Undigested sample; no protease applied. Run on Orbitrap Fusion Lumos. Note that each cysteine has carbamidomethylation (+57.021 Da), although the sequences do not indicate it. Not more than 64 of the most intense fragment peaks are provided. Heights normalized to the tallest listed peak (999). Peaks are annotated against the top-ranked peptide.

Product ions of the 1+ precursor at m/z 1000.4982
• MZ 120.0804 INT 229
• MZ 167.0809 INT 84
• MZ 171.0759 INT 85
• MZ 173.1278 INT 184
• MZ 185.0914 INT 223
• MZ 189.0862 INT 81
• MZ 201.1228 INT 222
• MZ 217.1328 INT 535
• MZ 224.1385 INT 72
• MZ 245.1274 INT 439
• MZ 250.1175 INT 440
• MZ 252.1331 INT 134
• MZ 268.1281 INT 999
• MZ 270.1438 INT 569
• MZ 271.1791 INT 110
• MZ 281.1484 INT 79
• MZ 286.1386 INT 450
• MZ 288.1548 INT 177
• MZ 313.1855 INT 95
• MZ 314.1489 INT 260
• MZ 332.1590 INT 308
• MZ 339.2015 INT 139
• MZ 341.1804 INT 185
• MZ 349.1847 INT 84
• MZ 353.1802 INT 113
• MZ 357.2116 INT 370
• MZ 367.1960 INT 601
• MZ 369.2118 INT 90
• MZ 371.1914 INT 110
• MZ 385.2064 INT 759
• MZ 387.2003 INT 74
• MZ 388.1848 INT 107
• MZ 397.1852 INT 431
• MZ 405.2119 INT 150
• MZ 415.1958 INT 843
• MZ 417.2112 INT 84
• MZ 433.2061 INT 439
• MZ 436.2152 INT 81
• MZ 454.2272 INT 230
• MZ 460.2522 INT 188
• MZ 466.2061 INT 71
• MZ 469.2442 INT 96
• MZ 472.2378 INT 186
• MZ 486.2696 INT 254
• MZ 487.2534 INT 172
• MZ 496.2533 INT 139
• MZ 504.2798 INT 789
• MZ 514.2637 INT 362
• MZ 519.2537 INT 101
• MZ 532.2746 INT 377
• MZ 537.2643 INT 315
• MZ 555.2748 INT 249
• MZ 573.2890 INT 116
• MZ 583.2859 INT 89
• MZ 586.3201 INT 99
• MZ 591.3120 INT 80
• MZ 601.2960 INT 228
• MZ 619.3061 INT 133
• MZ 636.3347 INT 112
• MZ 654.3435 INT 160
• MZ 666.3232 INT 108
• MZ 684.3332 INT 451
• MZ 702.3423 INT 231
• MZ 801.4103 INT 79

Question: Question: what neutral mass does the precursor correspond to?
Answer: 999.491 Da, i.e. (m/z − 1.00728) × 1.

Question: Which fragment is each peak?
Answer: y2 +VY (281.1484), b2 +FP (245.1274), b3 +S (332.1590), b4 +T (433.2061), b5 +V (532.2746), b6 +S (619.3061), b4-H2O (415.1958), b5-H2O (514.2637), b6-H2O (601.2960), b7-H2O (702.3423), b8-H2O (801.4103), a2 (217.1328), a4 (405.2119), a5 (504.2798), a6 (591.3120), PST-H2O internal (268.1281), STV-H2O internal (270.1438), PST internal (286.1386), STV internal (288.1548), PSTV internal (385.2064), PSTVS internal (472.2378), PSTVST internal (573.2890), imm F (120.0804)

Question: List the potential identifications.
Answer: FPSTVSTVY, probability 0.99